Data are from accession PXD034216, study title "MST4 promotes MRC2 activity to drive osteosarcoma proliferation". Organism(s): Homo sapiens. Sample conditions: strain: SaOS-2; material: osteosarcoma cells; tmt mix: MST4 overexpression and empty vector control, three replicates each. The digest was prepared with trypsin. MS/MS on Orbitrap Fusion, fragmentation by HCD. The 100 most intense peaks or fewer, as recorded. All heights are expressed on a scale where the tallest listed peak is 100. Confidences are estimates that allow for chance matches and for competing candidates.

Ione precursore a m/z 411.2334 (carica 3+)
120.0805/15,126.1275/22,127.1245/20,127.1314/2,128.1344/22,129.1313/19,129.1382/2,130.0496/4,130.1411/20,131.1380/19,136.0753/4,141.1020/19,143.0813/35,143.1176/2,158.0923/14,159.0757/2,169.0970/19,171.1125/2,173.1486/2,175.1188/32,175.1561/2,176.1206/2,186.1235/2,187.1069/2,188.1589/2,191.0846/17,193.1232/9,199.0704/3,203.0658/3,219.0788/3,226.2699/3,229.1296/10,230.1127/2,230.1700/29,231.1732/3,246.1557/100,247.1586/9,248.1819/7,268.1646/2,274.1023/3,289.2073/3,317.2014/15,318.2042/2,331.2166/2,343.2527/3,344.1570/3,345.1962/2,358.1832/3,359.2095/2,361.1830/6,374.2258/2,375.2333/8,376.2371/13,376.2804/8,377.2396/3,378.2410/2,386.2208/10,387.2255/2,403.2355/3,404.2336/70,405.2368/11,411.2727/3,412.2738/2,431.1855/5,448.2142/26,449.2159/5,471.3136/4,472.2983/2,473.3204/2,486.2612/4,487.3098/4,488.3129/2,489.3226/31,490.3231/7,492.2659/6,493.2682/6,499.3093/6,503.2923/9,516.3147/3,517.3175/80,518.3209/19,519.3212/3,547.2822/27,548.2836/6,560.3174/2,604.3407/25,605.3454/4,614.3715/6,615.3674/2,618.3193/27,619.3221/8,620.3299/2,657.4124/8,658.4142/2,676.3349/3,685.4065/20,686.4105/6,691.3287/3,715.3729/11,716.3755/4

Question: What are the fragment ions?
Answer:
175.1188,y1+
246.1557,y2+
361.1830,y3+
448.2142,y4+
547.2822,y5+
618.3193,y6+
715.3729,y7+
317.2014,b1+
404.2336,b2+
517.3175,b3+
614.3715,b4+
685.4065,b5+
158.0923,y1-NH3+
229.1296,y2-NH3+
344.1570,y3-NH3+
431.1855,y4-NH3+
386.2208,b2-H2O+
499.3093,b3-H2O+
289.2073,a1+
376.2371,a2+
489.3226,a3+
657.4124,a5+
141.1020,internal-PA-CO
143.1176,internal-AV-CO
169.0970,internal-PA
171.1125,internal-AV
187.1069,internal-VS
203.0658,internal-SD
268.1646,internal-PAV
274.1023,internal-SDA
230.1700,tag ion
126.1275,tag reporter
127.1245,tag reporter
127.1314,tag reporter
128.1344,tag reporter
129.1313,tag reporter
129.1382,tag reporter
130.1411,tag reporter
131.1380,tag reporter
176.1206,y1+ isotope
231.1732,tag ion isotope
247.1586,y2+ isotope
318.2042,b1+ isotope
377.2396,a2+ isotope
387.2255,b2-H2O+ isotope
405.2368,b2+ isotope
449.2159,y4+ isotope
490.3231,a3+ isotope
518.3209,b3+ isotope
519.3212,b3+ 2nd isotope
548.2836,y5+ isotope
619.3221,y6+ isotope
620.3299,y6+ 2nd isotope
658.4142,a5+ isotope
686.4105,b5+ isotope
716.3755,y7+ isotope

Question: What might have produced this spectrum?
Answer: [TMT6plex]-SSLPAVSDAR
Probability: 0.99
Close rivals: nothing close

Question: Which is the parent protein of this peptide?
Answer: Actin-binding protein WASF2 (WASF2, Q9Y6W5), residues 428 to 437.